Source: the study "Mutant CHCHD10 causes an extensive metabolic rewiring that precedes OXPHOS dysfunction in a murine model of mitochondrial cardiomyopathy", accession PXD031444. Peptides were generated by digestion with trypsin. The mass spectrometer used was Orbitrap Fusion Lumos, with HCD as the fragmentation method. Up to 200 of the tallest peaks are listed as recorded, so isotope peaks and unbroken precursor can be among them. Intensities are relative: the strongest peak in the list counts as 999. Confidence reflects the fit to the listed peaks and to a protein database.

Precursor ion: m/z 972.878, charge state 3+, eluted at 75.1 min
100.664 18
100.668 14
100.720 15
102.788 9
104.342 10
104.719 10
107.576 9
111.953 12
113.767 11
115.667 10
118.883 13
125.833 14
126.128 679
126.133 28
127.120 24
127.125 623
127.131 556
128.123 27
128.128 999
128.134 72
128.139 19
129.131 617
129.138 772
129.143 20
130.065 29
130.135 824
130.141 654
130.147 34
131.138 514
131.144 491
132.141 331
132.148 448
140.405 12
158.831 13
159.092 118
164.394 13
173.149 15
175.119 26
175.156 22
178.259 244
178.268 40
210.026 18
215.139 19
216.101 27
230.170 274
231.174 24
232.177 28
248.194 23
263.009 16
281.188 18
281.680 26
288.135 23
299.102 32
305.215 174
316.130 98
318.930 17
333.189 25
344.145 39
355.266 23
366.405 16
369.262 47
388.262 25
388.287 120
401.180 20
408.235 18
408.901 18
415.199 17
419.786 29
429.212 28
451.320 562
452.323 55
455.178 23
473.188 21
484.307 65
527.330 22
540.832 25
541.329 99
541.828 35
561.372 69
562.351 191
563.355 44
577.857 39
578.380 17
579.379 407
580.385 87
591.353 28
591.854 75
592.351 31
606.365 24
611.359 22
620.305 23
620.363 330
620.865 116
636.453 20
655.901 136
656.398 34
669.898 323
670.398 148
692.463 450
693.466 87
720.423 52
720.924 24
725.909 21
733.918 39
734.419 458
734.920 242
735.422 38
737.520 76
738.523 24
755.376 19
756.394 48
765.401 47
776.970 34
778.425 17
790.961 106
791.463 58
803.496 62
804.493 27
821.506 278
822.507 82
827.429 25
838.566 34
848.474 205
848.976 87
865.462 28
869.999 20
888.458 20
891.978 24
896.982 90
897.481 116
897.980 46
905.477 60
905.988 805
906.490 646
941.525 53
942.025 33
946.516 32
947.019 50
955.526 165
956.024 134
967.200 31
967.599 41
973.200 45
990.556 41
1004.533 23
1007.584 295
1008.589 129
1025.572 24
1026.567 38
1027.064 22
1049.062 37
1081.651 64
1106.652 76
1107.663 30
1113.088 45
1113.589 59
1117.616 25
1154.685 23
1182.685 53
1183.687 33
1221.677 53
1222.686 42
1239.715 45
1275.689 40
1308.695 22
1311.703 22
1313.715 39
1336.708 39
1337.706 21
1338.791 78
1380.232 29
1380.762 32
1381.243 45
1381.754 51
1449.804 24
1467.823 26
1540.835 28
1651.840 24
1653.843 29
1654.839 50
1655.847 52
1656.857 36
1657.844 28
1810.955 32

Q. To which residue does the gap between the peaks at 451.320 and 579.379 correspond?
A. The residue mass of glutamine (Q) is 128.059, which matches the gap of 128.059.

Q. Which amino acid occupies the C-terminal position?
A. K, lysine.

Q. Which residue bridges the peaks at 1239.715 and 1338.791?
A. Gap: 99.076 | Match: valine (V) | Residue mass: 99.068

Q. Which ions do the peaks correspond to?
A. 126.128: reporter ion, 126.133: reporter ion, 127.120: reporter ion, 127.125: reporter ion, 127.131: reporter ion, 128.123: reporter ion, 128.128: reporter ion, 128.134: reporter ion, 128.139: reporter ion, 129.131: reporter ion, 129.138: reporter ion, 129.143: reporter ion, 130.135: reporter ion, 130.141: reporter ion, 130.147: reporter ion, 131.138: reporter ion, 131.144: reporter ion, 132.141: reporter ion, 132.148: reporter ion, 159.092: W immonium, 281.680: y2-NH3++, 288.135: int WE-CO, 305.215: whole tag, 316.130: int WE, 344.145: int LDD, 369.262: b1++, 401.180: int DVW, 415.199: int VWE, 419.786: b2++, 429.212: int WEL, 451.320: y1, 452.323: y1 13C, 473.188: int ELDD, 484.307: b3++, 541.329: b4++, 541.828: b4++ 13C, 561.372: y2-H2O, 562.351: y2-NH3, 563.355: y2-NH3 13C, 579.379: y2, 580.385: y2 13C, 591.854: b5++, 592.351: b5++ 13C, 611.359: b6-H2O++, 620.363: b6++, 620.865: b6++ 13C, 669.898: b7++, 670.398: b7++ 13C, 692.463: y3, 693.466: y3 13C, 725.909: b8-NH3++, 734.419: b8++, 734.920: b8++ 13C, 735.422: b8++ 13C2, 737.520: b1, 738.523: b1 13C, 790.961: b9++, 791.463: b9++ 13C, 803.496: y4-H2O, 804.493: y4-H2O 13C, 821.506: y4, 822.507: y4 13C, 838.566: b2, 848.474: b10++, 848.976: b10++ 13C, 896.982: b11-H2O++, 897.481: b11-NH3++, 897.980: b11-NH3++ 13C, 905.988: b11++, 906.490: b11++ 13C, 946.516: b12-H2O++, 947.019: b12-H2O++ 13C, 955.526: b12++, 956.024: b12++ 13C, 967.200: p-NH3+++, 967.599: b3, 990.556: y5-NH3, 1007.584: y5, 1008.589: y5 13C, 1081.651: b4, 1106.652: y6, 1107.663: y6 13C, 1113.088: b14++, 1113.589: b14++ 13C, 1221.677: y7, 1222.686: y7 13C, 1239.715: b6, 1336.708: y8, 1337.706: y8 13C, 1338.791: b7, 1449.804: y9, 1467.823: b8, 1810.955: b11

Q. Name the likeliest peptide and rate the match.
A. [TMTpro]-K[TMTpro]TENTGVELDDVWELQK[TMTpro] (prob. 0.99)

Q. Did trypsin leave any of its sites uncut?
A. 1 in total, after K1.

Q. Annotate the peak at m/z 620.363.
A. The m/z 620.363 peak is b6++, meaning the first 6 residues (KTENTG), charge 2+.

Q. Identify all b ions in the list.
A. b1, b2, b3, b4, b5, b6, b7, b8, b9, b10, b11, b12 and b14.

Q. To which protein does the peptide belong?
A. Spectrin alpha chain, erythrocytic 1 (Spta1, P08032), residues 1100 to 1116.